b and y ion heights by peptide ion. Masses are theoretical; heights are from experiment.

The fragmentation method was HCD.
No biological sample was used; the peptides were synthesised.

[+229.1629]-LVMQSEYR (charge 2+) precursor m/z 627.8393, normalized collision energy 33
<mz>175.12</mz><i>29.00</i> = y1+
<mz>338.18</mz><i>100.00</i> = y2+
<mz>343.25</mz><i>37.01</i> = b1+
<mz>442.32</mz><i>23.00</i> = b2+
<mz>554.26</mz><i>4.00</i> = y4+
<mz>573.36</mz><i>18.01</i> = b3+
<mz>682.32</mz><i>4.00</i> = y5+
<mz>701.42</mz><i>20.00</i> = b4+
<mz>788.45</mz><i>16.00</i> = b5+
<mz>813.36</mz><i>16.00</i> = y6+
<mz>912.42</mz><i>28.00</i> = y7+
<mz>917.50</mz><i>54.00</i> = b6+
<mz>1080.56</mz><i>12.00</i> = b7+

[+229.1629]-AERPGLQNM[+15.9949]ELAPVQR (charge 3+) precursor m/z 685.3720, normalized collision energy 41
<mz>175.12</mz><i>100.00</i> = y1+
<mz>250.15</mz><i>9.58</i> = y4++
<mz>293.68</mz><i>9.58</i> = b3++
<mz>301.21</mz><i>14.89</i> = b1+
<mz>303.18</mz><i>12.77</i> = y2+
<mz>342.21</mz><i>4.25</i> = b4++
<mz>370.72</mz><i>6.38</i> = b5++
<mz>402.25</mz><i>11.70</i> = y3+
<mz>427.26</mz><i>3.19</i> = b6++
<mz>430.25</mz><i>20.21</i> = b2+
<mz>491.29</mz><i>18.09</i> = b7++
<mz>499.30</mz><i>62.74</i> = y4+
<mz>548.31</mz><i>35.11</i> = b8++
<mz>570.34</mz><i>60.64</i> = y5+
<mz>586.35</mz><i>5.32</i> = b3+
<mz>621.83</mz><i>4.25</i> = b9++
<mz>683.40</mz><i>38.31</i> = b4+
<mz>686.36</mz><i>27.66</i> = y12++
<mz>742.89</mz><i>9.58</i> = b11++
<mz>778.41</mz><i>8.51</i> = b12++
<mz>812.46</mz><i>29.79</i> = y7+
<mz>853.51</mz><i>5.32</i> = b6+
<mz>981.57</mz><i>3.19</i> = b7+

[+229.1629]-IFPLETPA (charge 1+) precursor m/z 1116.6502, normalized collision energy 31
<mz>187.11</mz><i>7.00</i> = y2+
<mz>288.16</mz><i>5.00</i> = y3+
<mz>343.25</mz><i>56.01</i> = b1+
<mz>490.32</mz><i>100.00</i> = b2+
<mz>587.38</mz><i>5.00</i> = b3+
<mz>627.33</mz><i>10.00</i> = y6+
<mz>700.46</mz><i>26.00</i> = b4+
<mz>774.40</mz><i>9.00</i> = y7+
<mz>829.50</mz><i>89.01</i> = b5+
<mz>930.55</mz><i>58.01</i> = b6+

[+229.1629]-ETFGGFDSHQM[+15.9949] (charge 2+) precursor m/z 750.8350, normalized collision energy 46
<mz>166.05</mz><i>18.01</i> = y1+
<mz>359.21</mz><i>62.99</i> = b1+
<mz>460.26</mz><i>54.98</i> = b2+
<mz>607.33</mz><i>29.00</i> = b3+
<mz>664.35</mz><i>41.99</i> = b4+
<mz>721.37</mz><i>75.00</i> = b5+
<mz>868.44</mz><i>18.99</i> = b6+
<mz>983.47</mz><i>100.00</i> = b7+
<mz>1070.50</mz><i>13.00</i> = b8+